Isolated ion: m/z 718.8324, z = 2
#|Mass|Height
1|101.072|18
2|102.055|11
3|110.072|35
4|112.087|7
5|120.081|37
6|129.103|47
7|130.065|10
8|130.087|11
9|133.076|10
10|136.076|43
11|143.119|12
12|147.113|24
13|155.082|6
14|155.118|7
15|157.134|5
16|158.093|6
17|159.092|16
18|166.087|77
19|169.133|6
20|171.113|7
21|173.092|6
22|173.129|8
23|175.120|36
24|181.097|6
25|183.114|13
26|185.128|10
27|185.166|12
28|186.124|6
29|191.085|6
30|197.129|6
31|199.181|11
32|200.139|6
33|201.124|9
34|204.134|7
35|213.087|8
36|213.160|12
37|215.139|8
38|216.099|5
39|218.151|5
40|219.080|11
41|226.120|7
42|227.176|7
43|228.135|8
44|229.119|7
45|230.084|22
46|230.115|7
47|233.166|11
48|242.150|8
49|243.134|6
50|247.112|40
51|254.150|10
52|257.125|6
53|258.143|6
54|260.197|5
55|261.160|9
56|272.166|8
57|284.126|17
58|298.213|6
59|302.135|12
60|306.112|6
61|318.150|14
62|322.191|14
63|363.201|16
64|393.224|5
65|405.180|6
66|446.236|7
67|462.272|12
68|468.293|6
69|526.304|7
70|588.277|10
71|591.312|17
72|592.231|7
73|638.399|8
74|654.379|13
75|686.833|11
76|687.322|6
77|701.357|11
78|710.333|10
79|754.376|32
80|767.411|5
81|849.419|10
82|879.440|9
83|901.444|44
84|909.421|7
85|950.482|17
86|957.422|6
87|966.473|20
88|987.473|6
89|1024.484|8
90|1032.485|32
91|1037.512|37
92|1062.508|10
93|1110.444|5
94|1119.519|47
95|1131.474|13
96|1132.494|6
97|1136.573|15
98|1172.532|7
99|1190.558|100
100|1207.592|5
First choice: VM(+15.99)ASMFYEVSTR
Confidence: 0.99
Modified residues: oxidation on M2
Chemical formula: C62H97N15O20S2
Calculated mass: 1435.6476 Da
Precursor mass error: +1.9 ppm
Share of listed intensity explained: 38%
Protein match: Multifunctional protein CAD (CAD, P27708)
Taxon: Homo sapiens
What each peak is: 102.055 = imm. E, 112.087 = imm. R-NH3, 120.081 = imm. F, 136.076 = imm. Y, 158.093 = y1-NH3, 175.120 = y1, 183.114 = b2-CH4SO, 247.112 = b2, 254.150 = b3-CH4SO, 306.112 = internal-M(+15.99)AS, 318.150 = b3, 363.201 = y3, 405.180 = b4, 462.272 = y4, 591.312 = y5, 686.833 = p-CH4SO^2, 754.376 = y6, 901.444 = y7, 1032.485 = y8, 1119.519 = y9, 1190.558 = y10

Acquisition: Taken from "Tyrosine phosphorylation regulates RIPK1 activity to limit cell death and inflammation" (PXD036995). Sampled organism(s): Homo sapiens. Conditions of this sample: strain: HEK293T; material: cells; genotype: overexpression of Flag-tagged human RIPK1; treatment: anti-Flag pull-down of Flag-RIPK1; extract: anti-Flag immunoprecipitate, in-gel tryptic digest. The proteins had been digested by trypsin. Tandem mass spectra were obtained on Orbitrap Fusion by means of HCD fragmentation.